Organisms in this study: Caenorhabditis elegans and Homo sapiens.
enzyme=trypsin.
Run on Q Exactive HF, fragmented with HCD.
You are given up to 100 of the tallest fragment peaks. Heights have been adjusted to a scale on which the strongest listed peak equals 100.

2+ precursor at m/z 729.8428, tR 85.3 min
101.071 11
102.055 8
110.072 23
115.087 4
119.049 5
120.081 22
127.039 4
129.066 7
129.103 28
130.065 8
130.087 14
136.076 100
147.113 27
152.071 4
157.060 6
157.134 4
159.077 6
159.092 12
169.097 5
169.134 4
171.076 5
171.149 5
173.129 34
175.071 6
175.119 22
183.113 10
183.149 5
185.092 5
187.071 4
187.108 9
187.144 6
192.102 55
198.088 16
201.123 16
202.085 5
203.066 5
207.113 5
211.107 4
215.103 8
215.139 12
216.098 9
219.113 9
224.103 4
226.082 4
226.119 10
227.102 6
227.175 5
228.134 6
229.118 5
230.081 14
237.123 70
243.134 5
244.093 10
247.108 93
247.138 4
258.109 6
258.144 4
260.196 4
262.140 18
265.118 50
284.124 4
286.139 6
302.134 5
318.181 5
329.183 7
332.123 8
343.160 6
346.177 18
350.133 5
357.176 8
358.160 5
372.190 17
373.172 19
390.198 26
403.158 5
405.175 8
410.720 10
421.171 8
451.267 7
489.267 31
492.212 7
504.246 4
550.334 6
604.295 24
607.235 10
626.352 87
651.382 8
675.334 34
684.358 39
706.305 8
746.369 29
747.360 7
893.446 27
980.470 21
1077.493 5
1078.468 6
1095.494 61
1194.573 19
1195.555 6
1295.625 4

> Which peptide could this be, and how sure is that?
YTVN[Deamidated]SFAADVQDK (99%)

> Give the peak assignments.
y1 at 147.113 | y2 at 262.140 | y3 at 390.198 | y4 at 489.267 | y5 at 604.295 | y6 at 675.334 | y7 at 746.369 | y8 at 893.446 | y9 at 980.470 | y10 at 1095.494 | y11 at 1194.573 | b2 at 265.118 | y1-H2O at 129.103 | y1-NH3 at 130.087 | y3-H2O at 372.190 | y3-NH3 at 373.172 | y10-H2O at 1077.493 | y10-NH3 at 1078.468 | b2-H2O at 247.108 | b3-H2O at 346.177 | a2 at 237.123 | AD-CO internal at 159.077 | TV-CO internal at 173.129 | N[Deamidated]S-CO internal at 175.071 | TV-H2O internal at 183.113 | AD internal at 187.071 | VN[Deamidated]-CO internal at 187.108 | TV internal at 201.123 | N[Deamidated]S internal at 203.066 | VN[Deamidated] internal at 215.103 | QD-CO internal at 216.098 | FA internal at 219.113 | VQ internal at 228.134 | QD internal at 244.093 | AAD internal at 258.109 | VN[Deamidated]S-H2O internal at 284.124 | ADV internal at 286.139 | VN[Deamidated]S internal at 302.134 | N[Deamidated]SF-H2O internal at 332.123 | DVQ internal at 343.160 | N[Deamidated]SF internal at 350.133 | AADV internal at 357.176 | FAAD internal at 405.175 | N[Deamidated]SFA internal at 421.171 | imm. Q at 101.071 | imm. F at 120.081 | imm. Y at 136.076

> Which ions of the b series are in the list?
b2.

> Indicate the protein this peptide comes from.
VWFA domain-containing protein (CELE_T19D12.4, O76836, Caenorhabditis elegans), residues 88 to 100.